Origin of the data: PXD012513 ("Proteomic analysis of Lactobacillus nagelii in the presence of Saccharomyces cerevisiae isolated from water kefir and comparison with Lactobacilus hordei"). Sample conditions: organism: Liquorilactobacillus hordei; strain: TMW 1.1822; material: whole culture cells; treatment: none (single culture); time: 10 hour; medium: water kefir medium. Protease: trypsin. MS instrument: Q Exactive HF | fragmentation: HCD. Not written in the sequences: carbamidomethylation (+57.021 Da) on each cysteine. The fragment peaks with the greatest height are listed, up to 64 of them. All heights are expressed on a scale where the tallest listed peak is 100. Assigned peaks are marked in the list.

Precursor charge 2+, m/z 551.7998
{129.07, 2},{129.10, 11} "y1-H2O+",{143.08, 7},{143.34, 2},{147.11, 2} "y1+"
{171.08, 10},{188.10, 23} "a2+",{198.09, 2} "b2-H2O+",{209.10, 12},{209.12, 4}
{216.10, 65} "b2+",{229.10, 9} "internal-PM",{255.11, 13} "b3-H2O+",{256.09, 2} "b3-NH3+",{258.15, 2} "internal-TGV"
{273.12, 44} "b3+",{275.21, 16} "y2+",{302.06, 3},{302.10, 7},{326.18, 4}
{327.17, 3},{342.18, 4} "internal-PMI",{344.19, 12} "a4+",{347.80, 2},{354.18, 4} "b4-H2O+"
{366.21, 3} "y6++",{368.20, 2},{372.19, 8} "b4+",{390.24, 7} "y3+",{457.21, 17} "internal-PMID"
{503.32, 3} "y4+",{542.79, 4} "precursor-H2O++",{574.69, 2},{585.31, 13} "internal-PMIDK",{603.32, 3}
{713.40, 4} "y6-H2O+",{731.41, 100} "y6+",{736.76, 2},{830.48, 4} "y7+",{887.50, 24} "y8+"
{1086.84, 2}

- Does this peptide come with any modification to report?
  The answer is no.

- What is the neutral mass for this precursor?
  Subtract 1.00728 from the m/z and multiply the result by 2: 1101.585 Da.

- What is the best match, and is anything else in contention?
  - NTGVPMIDKK (confidence 99%)

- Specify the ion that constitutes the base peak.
  m/z 731.41 = y6+; the last 6 residues (PMIDKK), charge 1+.

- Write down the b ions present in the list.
  b2, b3 and b4.